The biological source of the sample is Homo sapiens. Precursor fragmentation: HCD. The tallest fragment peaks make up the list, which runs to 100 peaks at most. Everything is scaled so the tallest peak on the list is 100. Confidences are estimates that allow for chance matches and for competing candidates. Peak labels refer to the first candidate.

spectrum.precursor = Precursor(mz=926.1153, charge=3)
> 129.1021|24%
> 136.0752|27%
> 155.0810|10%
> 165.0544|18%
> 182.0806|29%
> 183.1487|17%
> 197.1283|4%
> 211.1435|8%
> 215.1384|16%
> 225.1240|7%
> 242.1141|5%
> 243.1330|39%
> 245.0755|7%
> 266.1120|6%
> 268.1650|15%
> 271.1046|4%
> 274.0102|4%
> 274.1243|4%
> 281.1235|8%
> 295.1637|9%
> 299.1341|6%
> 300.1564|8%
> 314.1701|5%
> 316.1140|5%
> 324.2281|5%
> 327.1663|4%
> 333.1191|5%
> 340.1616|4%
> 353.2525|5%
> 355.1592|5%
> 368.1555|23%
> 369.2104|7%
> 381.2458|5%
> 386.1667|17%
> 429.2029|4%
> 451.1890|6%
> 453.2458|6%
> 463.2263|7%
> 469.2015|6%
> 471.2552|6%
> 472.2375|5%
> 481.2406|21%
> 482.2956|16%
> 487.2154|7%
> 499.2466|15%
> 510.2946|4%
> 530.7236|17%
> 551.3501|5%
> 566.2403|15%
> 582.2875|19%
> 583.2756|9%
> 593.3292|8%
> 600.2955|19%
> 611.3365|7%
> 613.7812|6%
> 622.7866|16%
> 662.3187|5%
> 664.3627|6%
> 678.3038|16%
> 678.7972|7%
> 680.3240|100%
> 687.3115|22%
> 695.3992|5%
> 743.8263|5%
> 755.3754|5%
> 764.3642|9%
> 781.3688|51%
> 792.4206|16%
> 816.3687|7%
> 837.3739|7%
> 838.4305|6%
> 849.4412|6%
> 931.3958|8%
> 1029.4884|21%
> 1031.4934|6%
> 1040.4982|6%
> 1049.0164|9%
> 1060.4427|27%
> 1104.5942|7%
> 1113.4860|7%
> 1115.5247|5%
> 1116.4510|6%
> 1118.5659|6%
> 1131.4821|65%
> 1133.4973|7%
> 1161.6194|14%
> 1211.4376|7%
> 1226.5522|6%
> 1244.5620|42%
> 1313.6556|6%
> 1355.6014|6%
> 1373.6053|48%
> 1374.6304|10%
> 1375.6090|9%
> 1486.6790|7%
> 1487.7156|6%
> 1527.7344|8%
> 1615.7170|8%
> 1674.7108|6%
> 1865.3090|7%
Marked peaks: [(182.0806, "y1 +Y"), (295.1637, "y2 +I"), (583.2756, "y6"), (680.3240, "y7 +P"), (781.3688, "y8 +T"), (1104.5942, "y11 +PLI"), (1161.6194, "y12 +G"), (472.2375, "b4"), (600.2955, "b5 +Q"), (816.3687, "b7 +SE"), (931.3958, "b8 +D"), (1060.4427, "b9 +E"), (530.7236, "b9++"), (1131.4821, "b10 +A"), (566.2403, "b10++"), (1244.5620, "b11 +L"), (622.7866, "b11++"), (1373.6053, "b12 +E"), (687.3115, "b12++"), (1486.6790, "b13 +L"), (1615.7170, "b14 +E"), (1049.0164, "b19++"), (662.3187, "y7-H2O"), (582.2875, "b5-H2O"), (1113.4860, "b10-H2O"), (1226.5522, "b11-H2O"), (613.7812, "b11-H2O++"), (1355.6014, "b12-H2O"), (678.3038, "b12-H2O++"), (678.7972, "b12-NH3++"), (1040.4982, "b19-NH3++"), (155.0810, "internal GP"), (183.1487, "internal PL-CO"), (197.1283, "internal IT-H2O"), (211.1435, "internal PL"), (215.1384, "internal IT"), (225.1240, "internal LE-H2O"), (242.1141, "internal PGS"), (243.1330, "internal LE"), (245.0755, "internal ED"), (268.1650, "internal GPL"), (299.1341, "internal PGSG"), (300.1564, "internal LEG"), (314.1701, "internal EAL"), (316.1140, "internal DEA"), (324.2281, "internal PLI"), (369.2104, "internal ITPG"), (381.2458, "internal GPLI"), (386.1667, "internal PGSGS"), (499.2466, "internal PGSGSI"), (136.0752, "Y immonium")]
Candidate sequences:
1. KLDDQSEDEALELEGPLITPGSGSIY [99%]
Molecular formula: C120H190N28O47
Bonds covered: 16 of 25
Source protein: Fermitin family homolog 2 (FERMT2, Q96AC1)
Protein positions: 154-179
Organism: Homo sapiens
Stretches of unproven order: K1-D4, S6-E7, P16-I18, G21-S24